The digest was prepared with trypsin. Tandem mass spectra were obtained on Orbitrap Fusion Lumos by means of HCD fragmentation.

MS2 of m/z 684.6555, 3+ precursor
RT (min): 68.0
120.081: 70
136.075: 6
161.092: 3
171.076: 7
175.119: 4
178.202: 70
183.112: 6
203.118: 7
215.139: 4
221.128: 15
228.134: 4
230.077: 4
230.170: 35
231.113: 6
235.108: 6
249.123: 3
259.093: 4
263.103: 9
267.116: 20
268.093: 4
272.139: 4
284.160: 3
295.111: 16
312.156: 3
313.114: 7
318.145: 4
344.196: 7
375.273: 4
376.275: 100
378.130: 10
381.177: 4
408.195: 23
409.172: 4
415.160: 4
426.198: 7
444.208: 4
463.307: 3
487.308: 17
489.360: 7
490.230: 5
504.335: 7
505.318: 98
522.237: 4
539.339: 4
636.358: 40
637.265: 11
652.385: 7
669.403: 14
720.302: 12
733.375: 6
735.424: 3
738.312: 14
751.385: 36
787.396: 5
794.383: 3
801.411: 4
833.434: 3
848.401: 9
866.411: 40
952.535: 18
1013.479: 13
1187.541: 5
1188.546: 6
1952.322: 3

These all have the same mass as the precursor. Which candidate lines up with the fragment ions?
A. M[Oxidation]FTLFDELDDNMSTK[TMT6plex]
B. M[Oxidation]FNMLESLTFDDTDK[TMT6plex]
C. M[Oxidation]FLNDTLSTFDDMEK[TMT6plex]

The peptide is M[Oxidation]FLNDTLSTFDDMEK[TMT6plex] (C). A count of matched b and y ions gives 3 for A, 2 for B and 11 for C.

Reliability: high
Marked peaks: 376.275: y1; 505.318: y2; 636.358: y3; 751.385: y4; 866.411: y5; 1013.479: y6; 295.111: b2; 408.195: b3; 522.237: b4; 637.265: b5; 738.312: b6; 487.308: y2-H2O; 733.375: y4-H2O; 848.401: y5-H2O; 231.113: b2-CH4SO; 344.196: b3-CH4SO; 720.302: b6-H2O; 787.396: b7-CH4SO; 267.116: a2; 215.139: TL internal; 221.128: TF-CO internal; 228.134: LN internal; 230.077: ND internal; 235.108: FD-CO internal; 249.123: TF internal; 263.103: FD internal; 378.130: FDD internal; 444.208: LNDT internal; 490.230: FLND internal; 120.081: Imm-F; 230.170: whole tag